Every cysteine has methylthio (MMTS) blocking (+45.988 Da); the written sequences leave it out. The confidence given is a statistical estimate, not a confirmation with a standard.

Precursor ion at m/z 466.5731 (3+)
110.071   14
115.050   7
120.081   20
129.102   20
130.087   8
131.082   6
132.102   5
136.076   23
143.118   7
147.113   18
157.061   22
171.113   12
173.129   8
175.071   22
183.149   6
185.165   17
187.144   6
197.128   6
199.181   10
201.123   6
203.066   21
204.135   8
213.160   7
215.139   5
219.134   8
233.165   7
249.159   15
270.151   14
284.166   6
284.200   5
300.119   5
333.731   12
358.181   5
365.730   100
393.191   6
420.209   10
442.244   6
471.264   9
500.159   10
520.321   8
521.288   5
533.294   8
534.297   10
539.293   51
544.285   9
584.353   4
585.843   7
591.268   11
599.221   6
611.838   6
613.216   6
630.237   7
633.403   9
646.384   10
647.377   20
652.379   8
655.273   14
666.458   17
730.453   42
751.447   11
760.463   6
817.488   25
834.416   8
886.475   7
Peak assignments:
ion	m/z
y1 +K	147.11
y4 +GTH	442.24
y5 +P	539.29
y5^2	270.15
y6 +L	652.38
y7 +V	751.45
y1-H2O	129.10
y1-NH3	130.09
y5-H2O	521.29
b6-NH3	630.24
imm H	110.07
Proposed peptides:
- NNGCLVVLPGTHK [90%]
Formula: C59H100N18O17S2; Cleavages seen: 5 of 12; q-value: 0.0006; Protein match: Phytanoyl-CoA dioxygenase, peroxisomal (Phyh, P57093); Taxon: Rattus norvegicus; Observed mass: 1396.697 Da; Order not fixed by the main ion series: N1-V6, G10-H12

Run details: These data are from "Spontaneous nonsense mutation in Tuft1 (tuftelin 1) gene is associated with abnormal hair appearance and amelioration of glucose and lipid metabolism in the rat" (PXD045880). This sample is of Rattus norvegicus origin. Experimental condition: strain: BXH6 recombinant inbred; material: liver; genotype: wild type. Digestion was done with trypsin. Instrument: Orbitrap Exploris 480 (fragmentation by HCD).